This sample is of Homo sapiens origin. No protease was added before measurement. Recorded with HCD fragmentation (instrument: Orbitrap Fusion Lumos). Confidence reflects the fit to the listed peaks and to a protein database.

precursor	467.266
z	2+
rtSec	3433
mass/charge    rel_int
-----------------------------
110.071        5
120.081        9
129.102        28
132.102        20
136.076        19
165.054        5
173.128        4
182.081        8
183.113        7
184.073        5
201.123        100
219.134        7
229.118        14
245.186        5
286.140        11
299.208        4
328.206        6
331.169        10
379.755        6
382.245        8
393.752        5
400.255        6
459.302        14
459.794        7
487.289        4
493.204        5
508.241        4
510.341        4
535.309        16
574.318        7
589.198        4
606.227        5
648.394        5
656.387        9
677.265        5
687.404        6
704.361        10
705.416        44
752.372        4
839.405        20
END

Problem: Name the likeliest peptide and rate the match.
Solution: DLGLKTSSL - 0.98

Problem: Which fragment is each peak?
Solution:
  201.123 a2
  705.416 y7
  132.102 y1
  535.309 y5
  229.118 b2
  286.140 b3
  219.134 y2
  400.255 int(GLKT)
  687.404 y7-H2O
  648.394 y6
  299.208 int(GLK)

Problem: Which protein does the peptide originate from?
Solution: Testis-expressed protein 2 (TEX2, Q8IWB9), residues 392 to 400.

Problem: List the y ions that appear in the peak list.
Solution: y1, y2, y5, y6 and y7.

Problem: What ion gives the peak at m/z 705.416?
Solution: What appears at m/z 705.416 is y7, namely the last 7 residues (GLKTSSL), charge 1+.

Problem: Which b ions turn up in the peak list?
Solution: b2 and b3.